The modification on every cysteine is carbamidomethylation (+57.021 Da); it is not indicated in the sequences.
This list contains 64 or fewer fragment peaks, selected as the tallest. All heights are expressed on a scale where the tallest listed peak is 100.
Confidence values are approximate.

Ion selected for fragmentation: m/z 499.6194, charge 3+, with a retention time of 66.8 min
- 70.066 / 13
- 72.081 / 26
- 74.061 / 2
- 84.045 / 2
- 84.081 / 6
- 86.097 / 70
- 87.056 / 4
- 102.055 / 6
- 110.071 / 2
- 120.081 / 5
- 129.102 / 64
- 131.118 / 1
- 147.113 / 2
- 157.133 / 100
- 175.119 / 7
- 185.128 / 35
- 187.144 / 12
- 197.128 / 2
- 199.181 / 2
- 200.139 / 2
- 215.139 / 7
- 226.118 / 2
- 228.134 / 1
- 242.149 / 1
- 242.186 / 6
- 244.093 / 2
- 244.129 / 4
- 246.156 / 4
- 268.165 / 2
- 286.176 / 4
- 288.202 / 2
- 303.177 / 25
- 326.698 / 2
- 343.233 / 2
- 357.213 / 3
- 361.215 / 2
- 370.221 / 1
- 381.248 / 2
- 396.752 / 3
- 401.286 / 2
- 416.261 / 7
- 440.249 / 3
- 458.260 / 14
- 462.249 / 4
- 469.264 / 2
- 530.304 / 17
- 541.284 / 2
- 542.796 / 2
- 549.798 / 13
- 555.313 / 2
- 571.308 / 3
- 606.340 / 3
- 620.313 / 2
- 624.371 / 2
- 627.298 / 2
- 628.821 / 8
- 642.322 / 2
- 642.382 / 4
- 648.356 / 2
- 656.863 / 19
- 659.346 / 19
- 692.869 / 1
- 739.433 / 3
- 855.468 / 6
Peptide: AITLKDPVENLGAR - almost certain, 99%
Modified residues: none
Theoretical neutral mass: 1495.8358 Da
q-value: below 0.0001
Protein match: Hsp60-like protein (CNAG_03891, J9VJ21)
Location: 85-98
Species: Cryptococcus neoformans
Precursor neutral mass: 1495.836 Da
Order not fixed by the main ion series: A1-I2, K5-D6
Matched peaks:
immonium P 70.066
immonium V 72.081
immonium T 74.061
immonium E-H2O 84.045
immonium K-NH3 84.081
immonium L/I 86.097
immonium N 87.056
immonium E 102.055
a_2 157.133
y_1 175.119
b_2 185.128
int(IT-CO) 187.144
int(PV) 197.128
int(NL-CO) 200.139
int(IT) 215.139
int(NL) 228.134
int(LGA) 242.149
int(LK) 242.186
int(EN) 244.093
int(KD) 244.129
y_2 246.156
b_3-H2O 268.165
b_3 286.176
y_3 303.177
int(TLK) 343.233
int(LKD) 357.213
b_7-H2O^2 361.215
b_7^2 370.221
b_4-H2O 381.248
y_4 416.261
int(KDPV) 440.249
int(TLKD) 458.260
y_5 530.304
y_10-NH3^2 541.284
y_10^2 549.798
y_11^2 606.340
b_6-H2O 624.371
y_6-NH3 642.322
b_6 642.382
y_12-NH3^2 648.356
y_12^2 656.863
y_6 659.346
b_7 739.433
y_8 855.468

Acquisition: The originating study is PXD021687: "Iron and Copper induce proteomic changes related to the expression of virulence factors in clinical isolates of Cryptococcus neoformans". organism=Cryptococcus neoformans VNI. Sample details: strain: clinical isolate 2807 (VNI); material: cytoplasmic protein extract of yeast cells; medium: minimal medium. Digestion protease: trypsin. The data come from Q Exactive HF.